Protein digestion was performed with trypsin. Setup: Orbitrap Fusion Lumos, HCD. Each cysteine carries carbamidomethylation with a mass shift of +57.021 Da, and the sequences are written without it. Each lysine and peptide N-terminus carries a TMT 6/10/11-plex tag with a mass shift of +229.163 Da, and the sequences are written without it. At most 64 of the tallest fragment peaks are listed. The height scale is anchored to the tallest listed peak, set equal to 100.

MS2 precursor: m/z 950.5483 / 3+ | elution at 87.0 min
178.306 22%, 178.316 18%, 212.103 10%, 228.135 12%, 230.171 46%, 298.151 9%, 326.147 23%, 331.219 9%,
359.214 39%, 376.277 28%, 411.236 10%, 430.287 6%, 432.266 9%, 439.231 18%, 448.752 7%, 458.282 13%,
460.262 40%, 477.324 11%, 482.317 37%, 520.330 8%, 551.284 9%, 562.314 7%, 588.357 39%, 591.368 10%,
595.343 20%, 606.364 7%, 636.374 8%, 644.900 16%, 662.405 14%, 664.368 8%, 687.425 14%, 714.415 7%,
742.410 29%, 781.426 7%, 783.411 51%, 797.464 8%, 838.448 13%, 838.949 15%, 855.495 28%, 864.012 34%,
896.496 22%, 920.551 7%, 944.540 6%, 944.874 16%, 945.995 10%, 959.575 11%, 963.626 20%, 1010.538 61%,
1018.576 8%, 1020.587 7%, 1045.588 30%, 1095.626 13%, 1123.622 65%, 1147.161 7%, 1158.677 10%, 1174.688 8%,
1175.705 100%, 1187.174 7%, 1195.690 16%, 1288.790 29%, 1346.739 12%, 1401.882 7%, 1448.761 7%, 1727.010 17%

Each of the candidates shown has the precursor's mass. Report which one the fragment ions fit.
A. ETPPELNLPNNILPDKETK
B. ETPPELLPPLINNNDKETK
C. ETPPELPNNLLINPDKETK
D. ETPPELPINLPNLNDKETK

A - ETPPELNLPNNILPDKETK. A count of matched b and y ions gives 22 for A, 12 for B, 14 for C and 12 for D.

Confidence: 0.99
Peak labels: y1 (376.28), y2 (477.32), y3 (606.36), y4 (963.63), y4++ (482.32), y6 (1175.71), y6++ (588.36), y7 (1288.79), y7++ (644.90), y8 (1401.88), y11 (1727.01), y11++ (864.01), y12++ (920.55), y16++ (1147.16), y17++ (1195.69), y17+++ (797.46), b1 (359.21), b2 (460.26), b5 (783.41), b6 (896.50), b7 (1010.54), b8 (1123.62), b11 (1448.76), y6-NH3 (1158.68), y11-NH3++ (855.50), a1 (331.22), a2 (432.27), a8 (1095.63), prec-H2O+++ (944.54), prec-NH3+++ (944.87), internal-PN (212.10), internal-LN (228.14), internal-PNN (326.15), internal-NLPN (439.23), internal-PPELN (551.28), internal-PPELNL (664.37), tag ion (230.17)